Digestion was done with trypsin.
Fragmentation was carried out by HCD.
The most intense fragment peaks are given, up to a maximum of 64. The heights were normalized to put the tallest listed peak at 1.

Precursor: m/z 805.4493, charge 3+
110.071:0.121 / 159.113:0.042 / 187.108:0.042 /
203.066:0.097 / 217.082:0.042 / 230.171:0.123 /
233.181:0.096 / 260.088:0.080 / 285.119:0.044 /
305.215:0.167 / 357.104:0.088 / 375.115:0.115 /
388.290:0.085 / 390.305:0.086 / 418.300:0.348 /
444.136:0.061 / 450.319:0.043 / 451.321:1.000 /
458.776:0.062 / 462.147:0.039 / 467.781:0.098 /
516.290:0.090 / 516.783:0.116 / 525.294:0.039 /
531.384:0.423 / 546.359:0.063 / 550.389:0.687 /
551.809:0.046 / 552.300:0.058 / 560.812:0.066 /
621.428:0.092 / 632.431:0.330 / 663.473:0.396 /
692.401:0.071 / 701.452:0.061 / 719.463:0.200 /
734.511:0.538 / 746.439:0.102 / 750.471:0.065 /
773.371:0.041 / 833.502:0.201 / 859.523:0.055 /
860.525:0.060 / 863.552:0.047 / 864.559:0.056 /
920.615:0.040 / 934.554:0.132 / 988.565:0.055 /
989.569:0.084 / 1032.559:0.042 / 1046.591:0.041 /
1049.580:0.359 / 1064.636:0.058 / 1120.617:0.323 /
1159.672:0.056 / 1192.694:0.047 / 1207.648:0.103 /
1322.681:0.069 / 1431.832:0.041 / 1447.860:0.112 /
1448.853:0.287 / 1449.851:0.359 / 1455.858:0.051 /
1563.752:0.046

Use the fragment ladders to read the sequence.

With m/z 805.4493 and charge 3+, the precursor has a neutral mass of 2413.326 Da.

y ladder, starting at 19.018 for water plus a proton, read from the C-terminus:
y1 451.321: +432.303 = K(+304.21)
y2 550.389: +99.068 = V
y3 663.473: +113.084 = L/I
y4 734.511: +71.038 = A
y6 920.615: +186.104 = a mass that would fit S + V
Last y -> MH+ (whole peptide): 1493.72 = an open gap

b ladder, starting at 1.007 for a proton, read from the N-terminus:
b1 418.300: +417.293 = L/I with the terminal +304.21
b2 531.384: +113.084 = L/I
b3 632.431: +101.047 = T
b4 719.463: +87.032 = S
b5 833.502: +114.039 = N
b6 934.554: +101.052 = T
b7 1049.580: +115.026 = D
b8 1120.617: +71.037 = A
b9 1207.648: +87.031 = S
b10 1322.681: +115.033 = D

Joining the ladders at b 1322.681 and y 920.615: 172.04 = a mass that would fit D + G

Result: [+304.2071]-LLTSNTDASD<172.04><186.104>ALVK[+304.2071], incomplete where a mass is shown. L = Leu or Ile.

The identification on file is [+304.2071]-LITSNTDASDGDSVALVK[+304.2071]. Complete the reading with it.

GD weighs 172.048, for the gap of 172.04.
SV weighs 186.100, for the gap of 186.104.
Whole peptide: calculated 2413.320 Da, measured 2413.326.

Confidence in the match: 99%
Peak labels: 159.113 SV-CO internal; 187.108 SV internal; 203.066 SD internal; 217.082 TD internal; 260.088 SDG internal; 305.215 tag ion; 375.115 SDGD internal; 390.305 a1; 418.300 b1; 451.321 y1; 531.384 b2; 550.389 y2; 632.431 b3; 663.473 y3; 701.452 b4-H2O; 719.463 b4; 734.511 y4; 833.502 b5; 920.615 y6; 934.554 b6; 1032.559 b7-NH3; 1049.580 b7; 1120.617 b8; 1207.648 b9; 1322.681 b10; 1563.752 b13-H2O
Probable second peptide in the scan: [+304.2071]-LQAEIEGLK[+304.2071] (2+, m/z 805.00): 546.359 b2; 621.428 y3; 746.439 b4; 750.471 y4; 859.523 b5; 863.552 y5; 988.565 b6